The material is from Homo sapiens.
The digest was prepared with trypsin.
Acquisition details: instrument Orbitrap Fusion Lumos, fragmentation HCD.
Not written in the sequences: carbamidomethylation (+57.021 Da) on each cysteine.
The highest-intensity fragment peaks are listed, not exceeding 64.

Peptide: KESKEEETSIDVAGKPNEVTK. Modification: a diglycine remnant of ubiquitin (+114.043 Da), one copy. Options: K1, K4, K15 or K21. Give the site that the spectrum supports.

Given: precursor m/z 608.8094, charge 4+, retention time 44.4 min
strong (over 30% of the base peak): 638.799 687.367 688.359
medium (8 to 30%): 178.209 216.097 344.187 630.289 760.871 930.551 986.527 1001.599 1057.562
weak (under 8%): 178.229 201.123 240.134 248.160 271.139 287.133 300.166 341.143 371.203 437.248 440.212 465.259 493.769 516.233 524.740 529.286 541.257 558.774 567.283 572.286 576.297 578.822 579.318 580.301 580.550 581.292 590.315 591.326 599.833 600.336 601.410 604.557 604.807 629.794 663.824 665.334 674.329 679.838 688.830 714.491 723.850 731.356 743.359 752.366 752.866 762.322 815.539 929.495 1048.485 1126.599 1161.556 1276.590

K15 carries the modification: KESKEEETSIDVAGK[+114.0429]PNEVTK. Take y2 at 248.160 and y6 at 687.367: this evidence fits K15 and not K21. The modification must be on K15, not on K4, to fit b11²⁺ at 638.799, y8 at 986.527 and y9 at 1057.562. The ion evidence from b11²⁺ at 638.799, y8 at 986.527 and y9 at 1057.562 matches a modified K15 and not a modification on K1.

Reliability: 99%
Peak assignments: internal SI 201.123, b2-H2O 240.134, y2 248.160, internal GK[+114.0429] 300.166, internal PNE 341.143, y6²⁺ 344.187, internal AGK[+114.0429] 371.203, internal PNEV 440.212, y7²⁺ 465.259, y8²⁺ 493.769, b9-NH3²⁺ 516.233, b9²⁺ 524.740, y9²⁺ 529.286, b10-H2O²⁺ 572.286, y10²⁺ 578.822, b10²⁺ 581.292, y5 590.315, precursor-NH3⁴⁺ 604.557, precursor-NH3⁴⁺ iso1 604.807, b11-H2O²⁺ 629.794, b11-NH3²⁺ 630.289, b11²⁺ 638.799, y6 687.367, b13²⁺ 723.850, b6 731.356, b14-H2O²⁺ 743.359, b14²⁺ 752.366, b14²⁺ iso1 752.866, y7 929.495, y8 986.527, b9 1048.485, y9 1057.562, b10 1161.556, b11 1276.590